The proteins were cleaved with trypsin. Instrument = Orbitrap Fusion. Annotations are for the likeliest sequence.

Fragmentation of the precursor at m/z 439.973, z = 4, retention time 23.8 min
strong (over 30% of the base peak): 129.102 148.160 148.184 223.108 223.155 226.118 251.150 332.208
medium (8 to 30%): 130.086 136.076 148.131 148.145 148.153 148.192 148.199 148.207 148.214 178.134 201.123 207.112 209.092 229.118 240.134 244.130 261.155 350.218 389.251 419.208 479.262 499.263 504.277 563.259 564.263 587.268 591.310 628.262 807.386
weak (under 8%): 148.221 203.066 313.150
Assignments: 129.102 y1-H2O, 223.155 a2, 251.150 b2, 332.208 b3-H2O, 419.208 b7++, 201.123 VE-CO internal, 261.155 y2, 244.130 y2-NH3, 350.218 b3, 807.386 y7, 591.310 y5, 389.251 y3, 479.262 b4, 240.134 b4++, 130.086 y1-NH3, 504.277 y4, 229.118 VE internal, 203.066 SD internal
Candidate sequences:
* HIVEKDDLDTSDKNK - 99%
Modifications: none
Formula: C73H121N21O29
Share of listed intensity explained: 58%
Measured neutral mass: 1755.863 Da